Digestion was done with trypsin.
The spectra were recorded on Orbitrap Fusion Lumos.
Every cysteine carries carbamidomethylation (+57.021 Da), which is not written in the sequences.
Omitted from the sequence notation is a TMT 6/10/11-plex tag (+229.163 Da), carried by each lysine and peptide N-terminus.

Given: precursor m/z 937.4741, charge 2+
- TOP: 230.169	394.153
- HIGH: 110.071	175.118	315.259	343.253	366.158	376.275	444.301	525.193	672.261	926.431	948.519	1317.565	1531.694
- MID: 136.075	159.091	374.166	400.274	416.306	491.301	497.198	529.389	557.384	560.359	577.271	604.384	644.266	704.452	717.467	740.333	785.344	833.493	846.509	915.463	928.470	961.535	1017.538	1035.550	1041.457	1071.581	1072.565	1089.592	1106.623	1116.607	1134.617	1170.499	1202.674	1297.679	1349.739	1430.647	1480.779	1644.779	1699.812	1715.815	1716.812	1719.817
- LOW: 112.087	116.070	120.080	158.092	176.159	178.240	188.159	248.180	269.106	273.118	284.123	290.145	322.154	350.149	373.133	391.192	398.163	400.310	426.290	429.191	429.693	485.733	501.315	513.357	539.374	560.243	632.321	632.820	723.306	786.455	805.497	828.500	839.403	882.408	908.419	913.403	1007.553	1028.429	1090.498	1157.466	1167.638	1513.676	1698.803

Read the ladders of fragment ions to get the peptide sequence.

Neutral precursor mass: 1872.934 Da, from m/z 937.4741 at charge 2+.

Here is the y series, read from the C-terminus and starting from water plus a proton (19.018):
y1 175.118: +156.100 = R
y2 290.145: +115.027 = D
y3 391.192: +101.047 = T
y4 577.271: +186.079 = W
y5 740.333: +163.062 = Y
y6 839.403: +99.070 = V
y7 926.431: +87.028 = S
y8 1041.457: +115.026 = D
y9 1170.499: +129.042 = E
y10 1317.565: +147.066 = F
y11 1430.647: +113.082 = L/I
y12 1531.694: +101.047 = T
The whole peptide (MH+) lies 342.25 above the last y ion, matching L/I with the terminal +229.16

With a proton (1.007) as the starting point, the b ladder from the N-terminus reads:
b1 343.253: +342.246 = L/I with the terminal +229.16
b2 444.301: +101.048 = T
b3 557.384: +113.083 = L/I
b4 704.452: +147.068 = F
b5 833.493: +129.041 = E
b6 948.519: +115.026 = D
b7 1035.550: +87.031 = S
b8 1134.617: +99.067 = V
b9 1297.679: +163.062 = Y

The matched peptide is LTIFEDSVYWTDR, calculated mass 1872.946 Da. The ladders do not distinguish L from I.

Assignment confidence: 90%
Matched peaks: [(175.118, "y(1)"), (290.145, "y(2)"), (391.192, "y(3)"), (577.271, "y(4)"), (740.333, "y(5)"), (839.403, "y(6)"), (926.431, "y(7)"), (1041.457, "y(8)"), (1170.499, "y(9)"), (1317.565, "y(10)"), (1430.647, "y(11)"), (1531.694, "y(12)"), (343.253, "b(1)"), (444.301, "b(2)"), (557.384, "b(3)"), (704.452, "b(4)"), (833.493, "b(5)"), (948.519, "b(6)"), (1035.550, "b(7)"), (1134.617, "b(8)"), (1297.679, "b(9)"), (158.092, "y(1)-NH3"), (273.118, "y(2)-NH3"), (374.166, "y(3)-NH3"), (560.243, "y(4)-NH3"), (723.306, "y(5)-NH3"), (908.419, "y(7)-H2O"), (1513.676, "y(12)-H2O"), (426.290, "b(2)-H2O"), (539.374, "b(3)-H2O"), (1017.538, "b(7)-H2O"), (1116.607, "b(8)-H2O"), (315.259, "a(1)"), (416.306, "a(2)"), (529.389, "a(3)"), (805.497, "a(5)"), (1007.553, "a(7)"), (1106.623, "a(8)"), (928.470, "precursor-H2O++"), (322.154, "internal YW-CO"), (350.149, "internal YW"), (112.087, "imm(R-NH3)"), (120.080, "imm(F)"), (136.075, "imm(Y)"), (159.091, "imm(W)"), (230.169, "tag ion")]